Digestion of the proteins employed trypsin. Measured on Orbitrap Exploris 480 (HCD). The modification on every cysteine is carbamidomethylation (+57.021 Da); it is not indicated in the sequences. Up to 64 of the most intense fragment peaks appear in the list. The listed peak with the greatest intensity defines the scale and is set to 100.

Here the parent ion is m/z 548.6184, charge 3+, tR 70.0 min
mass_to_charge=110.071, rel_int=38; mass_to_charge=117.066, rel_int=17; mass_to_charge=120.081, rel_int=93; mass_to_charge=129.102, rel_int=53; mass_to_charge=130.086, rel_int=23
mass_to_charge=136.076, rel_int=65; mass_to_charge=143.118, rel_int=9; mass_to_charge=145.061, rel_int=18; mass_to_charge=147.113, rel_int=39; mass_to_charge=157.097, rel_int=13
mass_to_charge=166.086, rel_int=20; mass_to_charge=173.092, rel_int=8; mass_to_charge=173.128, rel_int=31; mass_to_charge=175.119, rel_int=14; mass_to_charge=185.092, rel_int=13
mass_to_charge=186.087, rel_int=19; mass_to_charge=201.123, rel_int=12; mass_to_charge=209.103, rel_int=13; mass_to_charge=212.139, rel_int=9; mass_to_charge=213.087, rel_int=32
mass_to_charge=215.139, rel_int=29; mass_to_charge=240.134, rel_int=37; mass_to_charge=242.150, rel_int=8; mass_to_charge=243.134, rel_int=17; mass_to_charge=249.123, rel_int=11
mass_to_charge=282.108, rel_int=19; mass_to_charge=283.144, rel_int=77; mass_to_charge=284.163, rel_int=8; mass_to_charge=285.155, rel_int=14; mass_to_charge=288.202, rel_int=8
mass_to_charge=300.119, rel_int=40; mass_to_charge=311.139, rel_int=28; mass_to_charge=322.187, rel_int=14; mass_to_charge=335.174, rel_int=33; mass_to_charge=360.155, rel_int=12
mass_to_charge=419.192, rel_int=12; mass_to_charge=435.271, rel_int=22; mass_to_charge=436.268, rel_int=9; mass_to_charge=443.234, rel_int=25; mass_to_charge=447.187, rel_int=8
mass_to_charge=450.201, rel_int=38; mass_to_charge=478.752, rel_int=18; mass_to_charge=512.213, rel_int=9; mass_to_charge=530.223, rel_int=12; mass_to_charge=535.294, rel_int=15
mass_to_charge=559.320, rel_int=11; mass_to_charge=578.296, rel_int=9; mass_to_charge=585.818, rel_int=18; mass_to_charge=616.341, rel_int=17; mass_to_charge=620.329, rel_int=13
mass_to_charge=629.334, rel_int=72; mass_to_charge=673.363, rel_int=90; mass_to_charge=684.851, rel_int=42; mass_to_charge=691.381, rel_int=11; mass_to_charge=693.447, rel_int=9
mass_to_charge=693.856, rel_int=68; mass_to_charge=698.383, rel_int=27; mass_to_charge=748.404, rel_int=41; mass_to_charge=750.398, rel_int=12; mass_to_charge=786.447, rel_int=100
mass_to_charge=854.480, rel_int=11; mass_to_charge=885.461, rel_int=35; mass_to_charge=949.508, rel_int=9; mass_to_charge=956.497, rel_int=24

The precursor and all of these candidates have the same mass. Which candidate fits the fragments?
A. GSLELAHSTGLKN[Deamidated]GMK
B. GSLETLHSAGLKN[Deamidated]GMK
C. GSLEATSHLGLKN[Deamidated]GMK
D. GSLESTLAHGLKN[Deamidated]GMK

Answer: D
Matched b and y fragment ions: 10 for A, 10 for B, 10 for C and 16 for D.

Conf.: 0.99
Explained peaks: 147.113 [y1] | 335.174 [y3] | 450.201 [y4] | 578.296 [y5] | 691.381 [y6] | 748.404 [y7] | 885.461 [y8] | 443.234 [y8^2+] | 956.497 [y9] | 478.752 [y9^2+] | 535.294 [y10^2+] | 585.818 [y11^2+] | 629.334 [y12^2+] | 693.856 [y13^2+] | 750.398 [y14^2+] | 145.061 [b2] | 129.102 [y1-H2O] | 130.086 [y1-NH3] | 620.329 [y12-H2O^2+] | 684.851 [y13-H2O^2+] | 240.134 [b3-H2O] | 117.066 [a2] | 322.187 [int LAH] | 436.268 [int HGLK] | 110.071 [imm H]